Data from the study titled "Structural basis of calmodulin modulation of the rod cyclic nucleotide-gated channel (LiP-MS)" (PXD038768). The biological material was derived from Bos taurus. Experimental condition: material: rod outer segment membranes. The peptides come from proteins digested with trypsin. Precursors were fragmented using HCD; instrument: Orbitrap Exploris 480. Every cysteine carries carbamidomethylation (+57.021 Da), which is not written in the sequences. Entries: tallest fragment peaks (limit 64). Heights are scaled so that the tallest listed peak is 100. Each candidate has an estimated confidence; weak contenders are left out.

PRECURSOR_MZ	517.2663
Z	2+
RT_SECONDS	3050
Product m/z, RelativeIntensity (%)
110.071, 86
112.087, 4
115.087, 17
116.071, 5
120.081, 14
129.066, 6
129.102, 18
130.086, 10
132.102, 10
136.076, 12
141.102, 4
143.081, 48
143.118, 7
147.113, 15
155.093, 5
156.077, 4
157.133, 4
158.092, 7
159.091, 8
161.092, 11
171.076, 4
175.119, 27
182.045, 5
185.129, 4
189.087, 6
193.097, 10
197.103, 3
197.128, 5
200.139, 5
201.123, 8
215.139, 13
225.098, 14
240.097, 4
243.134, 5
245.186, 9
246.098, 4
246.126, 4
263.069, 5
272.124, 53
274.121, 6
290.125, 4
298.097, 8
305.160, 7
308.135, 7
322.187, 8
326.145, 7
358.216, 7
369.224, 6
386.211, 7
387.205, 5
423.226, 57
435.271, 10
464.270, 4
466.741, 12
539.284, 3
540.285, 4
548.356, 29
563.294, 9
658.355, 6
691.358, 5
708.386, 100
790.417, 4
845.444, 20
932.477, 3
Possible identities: {"TSHCLLFR": "99%"}
Mods: only the fixed ones; Mass error: +0.5 ppm; Backbone bonds with an ion: 7 of 7; Source protein: Retinol dehydrogenase 8 (RDH8, Q9N126); Taxon: Bos taurus; Stretches of unproven order: none
Interpreted peaks: 708.386 (y5) | 110.071 (Imm-H) | 423.226 (y6 2+) | 548.356 (y4) | 175.119 (y1) | 845.444 (y6) | 225.098 (int SH) | 120.081 (Imm-F) | 466.741 (y7 2+) | 161.092 (a2) | 435.271 (y3) | 322.187 (y2) | 298.097 (int HC) | 308.135 (b3-H2O) | 326.145 (b3) | 305.160 (y2-NH3) | 158.092 (y1-NH3) | 274.121 (int CL) | 189.087 (b2) | 387.205 (int CLL) | 691.358 (y5-NH3) | 246.126 (int CL-CO) | 112.087 (Imm-R-NH3) | 171.076 (b2-H2O) | 197.103 (int SH-CO) | 932.477 (y7)